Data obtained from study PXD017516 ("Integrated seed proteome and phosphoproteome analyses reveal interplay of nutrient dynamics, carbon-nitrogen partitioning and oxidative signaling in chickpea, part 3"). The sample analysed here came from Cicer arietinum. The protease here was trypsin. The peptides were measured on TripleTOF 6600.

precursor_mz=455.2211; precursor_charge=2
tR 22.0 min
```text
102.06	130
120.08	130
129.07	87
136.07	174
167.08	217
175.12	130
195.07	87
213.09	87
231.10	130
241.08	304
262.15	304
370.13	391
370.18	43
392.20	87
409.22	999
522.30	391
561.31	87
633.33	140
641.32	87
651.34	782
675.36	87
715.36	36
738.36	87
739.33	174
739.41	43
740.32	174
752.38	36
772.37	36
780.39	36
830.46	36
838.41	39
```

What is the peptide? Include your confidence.
EEEIFSR (99%)

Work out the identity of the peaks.
| m/z | ion |
|---|---|
| 409.22 | y3+ |
| 651.34 | y5+ |
| 370.13 | b3-H2O+ |
| 522.30 | y4+ |
| 241.08 | b2-H2O+ |
| 262.15 | y2+ |
| 633.33 | y5-H2O+ |
| 102.06 | a1+ |
| 120.08 | imm(F) |
| 175.12 | y1+ |
| 231.10 | a2+ |
| 780.39 | y6+ |

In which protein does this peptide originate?
Pyruvate, phosphate dikinase (LOC101513536, A0A1S2YQH1), residues 726 to 732.

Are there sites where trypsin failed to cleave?
The peptide contains none.